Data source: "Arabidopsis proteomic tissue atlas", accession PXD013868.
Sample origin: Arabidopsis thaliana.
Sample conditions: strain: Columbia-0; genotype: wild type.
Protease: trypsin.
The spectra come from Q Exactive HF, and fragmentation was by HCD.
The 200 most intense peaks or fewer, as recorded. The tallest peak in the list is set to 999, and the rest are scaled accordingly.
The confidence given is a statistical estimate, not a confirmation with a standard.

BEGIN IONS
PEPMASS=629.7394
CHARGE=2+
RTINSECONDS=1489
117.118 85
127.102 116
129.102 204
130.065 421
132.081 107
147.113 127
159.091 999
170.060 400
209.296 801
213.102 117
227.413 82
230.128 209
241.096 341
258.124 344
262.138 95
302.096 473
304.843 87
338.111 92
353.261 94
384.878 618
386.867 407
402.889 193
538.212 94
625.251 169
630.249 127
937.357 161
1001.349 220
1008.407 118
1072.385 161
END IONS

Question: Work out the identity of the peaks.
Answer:
129.10	y1-H2O+
147.11	y1+
159.09	imm. W
230.13	a2+
258.12	b2+
262.14	y2+
538.21	y4+
625.25	y5+
937.36	y8-CH4SO+
1001.35	y8+
1072.39	y9+

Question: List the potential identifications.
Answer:
* WADNM[Oxidation]SEM[Oxidation]DK | very high

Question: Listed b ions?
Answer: b2.